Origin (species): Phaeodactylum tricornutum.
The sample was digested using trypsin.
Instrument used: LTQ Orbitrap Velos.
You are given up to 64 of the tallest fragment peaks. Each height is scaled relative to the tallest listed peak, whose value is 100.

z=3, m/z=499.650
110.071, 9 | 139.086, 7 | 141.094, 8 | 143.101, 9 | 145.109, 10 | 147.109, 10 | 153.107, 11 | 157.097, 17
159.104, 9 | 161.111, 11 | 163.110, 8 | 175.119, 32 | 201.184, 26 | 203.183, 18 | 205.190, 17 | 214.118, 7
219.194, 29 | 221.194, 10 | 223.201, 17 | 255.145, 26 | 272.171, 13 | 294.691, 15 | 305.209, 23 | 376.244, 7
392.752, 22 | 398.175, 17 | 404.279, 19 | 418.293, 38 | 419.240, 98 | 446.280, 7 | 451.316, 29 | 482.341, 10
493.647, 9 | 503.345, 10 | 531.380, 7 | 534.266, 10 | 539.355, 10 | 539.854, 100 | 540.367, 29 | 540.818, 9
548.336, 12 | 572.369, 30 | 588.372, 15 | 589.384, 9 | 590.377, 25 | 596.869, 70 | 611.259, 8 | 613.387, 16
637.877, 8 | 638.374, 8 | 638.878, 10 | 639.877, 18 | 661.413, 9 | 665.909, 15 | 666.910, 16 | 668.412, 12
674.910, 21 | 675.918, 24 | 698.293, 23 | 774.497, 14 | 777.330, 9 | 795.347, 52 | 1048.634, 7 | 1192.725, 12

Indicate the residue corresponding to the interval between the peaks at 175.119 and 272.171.
The spacing of 97.052 matches proline (P), whose residue mass is 97.053.

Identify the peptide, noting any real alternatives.
(itraq8)-ILK(itraq8)DFPR
Match probability: 0.99
Other possibilities: none

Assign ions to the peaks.
539.854 -> b4²⁺, 419.240 -> y3, 418.293 -> b1, 175.119 -> y1, 255.145 -> y2-NH3, 305.209 -> tag ion, 613.387 -> b5²⁺, 272.171 -> y2, 534.266 -> y4, 482.341 -> b3²⁺, 661.413 -> internal LK(itraq8)D, 493.647 -> p-H2O³⁺, 531.380 -> b2

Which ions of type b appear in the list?
b1, b2, b3, b4 and b5.

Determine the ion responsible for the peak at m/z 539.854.
The ion b4²⁺ gives the peak at m/z 539.854; it corresponds to the first 4 residues (ILKD), charge 2+.